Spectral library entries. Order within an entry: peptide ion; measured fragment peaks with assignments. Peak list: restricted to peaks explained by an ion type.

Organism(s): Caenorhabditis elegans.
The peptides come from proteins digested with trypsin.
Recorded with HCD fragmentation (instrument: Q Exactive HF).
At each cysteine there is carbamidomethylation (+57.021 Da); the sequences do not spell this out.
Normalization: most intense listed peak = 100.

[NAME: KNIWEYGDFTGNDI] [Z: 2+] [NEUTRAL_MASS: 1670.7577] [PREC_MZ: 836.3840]
m/z	rel. int.	Ion
120.081	100.0	imm. F
132.102	10.2	y1
136.076	48.5	imm. Y
159.077	13.1	internal-TG
159.092	50.2	imm. W
172.072	41.6	internal-GN
202.083	15.0	internal-ND-CO
226.119	12.1	b2-NH3
228.133	11.7	internal-NI
230.077	35.5	internal-ND
243.146	20.6	b2
247.127	75.3	y2
249.123	17.9	internal-FT
273.120	17.9	internal-TGN
287.098	71.8	internal-GND
316.128	15.4	internal-WE
336.118	10.7	internal-YGD
338.217	15.6	b3-H2O
339.202	16.6	b3-NH3
356.229	70.8	b3
388.147	68.8	internal-TGND
429.213	11.4	internal-IWE
502.215	19.6	y5-NH3
542.309	56.2	b4
671.351	61.2	b5
834.416	60.1	b6
1006.467	57.6	b8
1254.578	18.1	b10
Est. probability: 0.99

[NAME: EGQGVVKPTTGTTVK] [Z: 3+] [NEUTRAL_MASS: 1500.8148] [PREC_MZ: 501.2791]
m/z	rel. int.	Ion
129.102	100.0	y1-H2O
130.086	10.0	y1-NH3
147.113	11.6	y1
159.077	2.7	a2
169.061	19.5	b2-H2O
186.087	17.3	internal-GQ
228.170	14.5	y2-H2O
297.119	29.9	b3-H2O
354.140	30.7	b4-H2O
402.727	11.6	y8²⁺
453.210	5.0	b5-H2O
466.775	23.4	y9²⁺
505.298	4.3	y5
594.356	16.3	y12²⁺
606.347	9.1	y6
707.395	4.7	y7
786.433	8.4	y8-H2O
804.446	58.3	y8
932.535	3.5	y9
Est. probability: 0.99